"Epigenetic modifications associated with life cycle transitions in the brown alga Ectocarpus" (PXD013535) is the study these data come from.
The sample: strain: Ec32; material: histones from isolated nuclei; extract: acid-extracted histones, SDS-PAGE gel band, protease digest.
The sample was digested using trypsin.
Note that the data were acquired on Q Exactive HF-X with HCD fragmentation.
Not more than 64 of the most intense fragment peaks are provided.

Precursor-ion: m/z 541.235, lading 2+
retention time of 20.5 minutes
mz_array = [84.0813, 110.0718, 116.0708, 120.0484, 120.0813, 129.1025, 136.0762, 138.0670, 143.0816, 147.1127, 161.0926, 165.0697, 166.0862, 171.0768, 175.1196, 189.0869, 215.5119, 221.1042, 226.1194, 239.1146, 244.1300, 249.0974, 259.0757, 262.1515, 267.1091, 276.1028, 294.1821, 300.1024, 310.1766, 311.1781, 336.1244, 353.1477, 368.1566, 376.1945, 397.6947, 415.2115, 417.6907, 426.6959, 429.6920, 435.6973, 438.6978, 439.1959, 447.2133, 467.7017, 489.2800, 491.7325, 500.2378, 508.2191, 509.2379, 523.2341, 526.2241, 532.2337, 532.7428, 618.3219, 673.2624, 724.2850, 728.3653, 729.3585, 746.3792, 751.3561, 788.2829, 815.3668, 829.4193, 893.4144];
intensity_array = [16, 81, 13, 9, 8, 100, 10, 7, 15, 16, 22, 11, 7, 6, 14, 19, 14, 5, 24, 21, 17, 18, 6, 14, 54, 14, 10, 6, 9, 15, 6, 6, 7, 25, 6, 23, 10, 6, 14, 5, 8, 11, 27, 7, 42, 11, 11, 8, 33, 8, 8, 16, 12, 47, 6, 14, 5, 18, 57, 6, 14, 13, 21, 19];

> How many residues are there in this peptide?
Residues: 9.

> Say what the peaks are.
84.0813 → K-NH3 immonium
110.0718 → H immonium
120.0813 → F immonium
166.0862 → y1+
239.1146 → a2+
249.0974 → b2-H2O+
267.1091 → b2+
294.1821 → y2+
368.1566 → b3+
439.1959 → b4+
508.2191 → b5-H2O+
509.2379 → p-CH4SO++
526.2241 → b5+
532.2337 → p-H2O++
673.2624 → b6+
788.2829 → b7+
815.3668 → y7+

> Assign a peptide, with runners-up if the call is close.
HETASM[Oxidation]DKF
Conf.: 0.99

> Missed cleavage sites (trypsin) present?
Yes: after K8 (1 in all).

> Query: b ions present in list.
b2, b3, b4, b5, b6 and b7.

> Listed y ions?
y1, y2 and y7.